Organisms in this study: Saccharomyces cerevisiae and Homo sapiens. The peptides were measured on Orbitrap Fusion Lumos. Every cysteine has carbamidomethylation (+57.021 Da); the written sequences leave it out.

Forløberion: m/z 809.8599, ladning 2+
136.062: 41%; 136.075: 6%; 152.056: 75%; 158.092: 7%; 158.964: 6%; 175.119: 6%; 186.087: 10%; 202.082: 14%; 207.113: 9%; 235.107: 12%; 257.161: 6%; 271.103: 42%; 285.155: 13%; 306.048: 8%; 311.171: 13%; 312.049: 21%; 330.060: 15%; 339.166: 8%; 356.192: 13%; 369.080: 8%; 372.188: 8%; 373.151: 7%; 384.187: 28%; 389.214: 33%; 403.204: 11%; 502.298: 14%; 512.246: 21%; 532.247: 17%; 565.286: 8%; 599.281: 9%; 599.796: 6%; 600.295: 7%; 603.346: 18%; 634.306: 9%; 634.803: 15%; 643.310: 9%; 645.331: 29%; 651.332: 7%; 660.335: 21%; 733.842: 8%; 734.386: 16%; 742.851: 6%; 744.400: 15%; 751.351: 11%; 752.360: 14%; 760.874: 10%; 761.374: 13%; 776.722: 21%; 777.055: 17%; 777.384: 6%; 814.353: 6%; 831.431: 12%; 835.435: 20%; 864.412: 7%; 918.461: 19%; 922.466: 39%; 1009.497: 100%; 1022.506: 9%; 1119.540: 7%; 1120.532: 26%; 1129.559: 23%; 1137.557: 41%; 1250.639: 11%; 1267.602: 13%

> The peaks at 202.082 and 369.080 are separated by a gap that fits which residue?
Between the peaks lies a gap of 166.998, matching serine (S) with phosphorylation, for which the residue mass is 166.998.

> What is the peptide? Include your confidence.
SNS[Phospho]LQSSTMTLNQK, fairly high; else S[Phospho]NSLQSSTMTLNQK, very low
The doubt is over which residue is modified.

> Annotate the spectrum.
1009.497 y9; 271.103 b3-H3PO4; 1137.557 y10; 922.466 y8; 389.214 y3; 384.187 b4-H3PO4; 1120.532 y10-NH3; 512.246 b5-H3PO4; 660.335 y12-H3PO4++; 835.435 y7; 603.346 y5; 734.386 y6; 202.082 b2; 502.298 y4; 356.192 LNQ internal; 761.374 parent-H3PO4++ M+1; 1250.639 y11; 760.874 parent-H3PO4++; 599.281 b6-H3PO4; 369.080 b3; 372.188 y3-NH3; 1119.540 y10-H2O; 257.161 y2-H2O

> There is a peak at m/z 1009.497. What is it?
At m/z 1009.497 the ion is y9, which denotes the last 9 residues (SSTMTLNQK), charge 1+.

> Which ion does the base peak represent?
The m/z 1009.497 peak is y9, meaning the last 9 residues (SSTMTLNQK), charge 1+.

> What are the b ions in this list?
b2 and b3.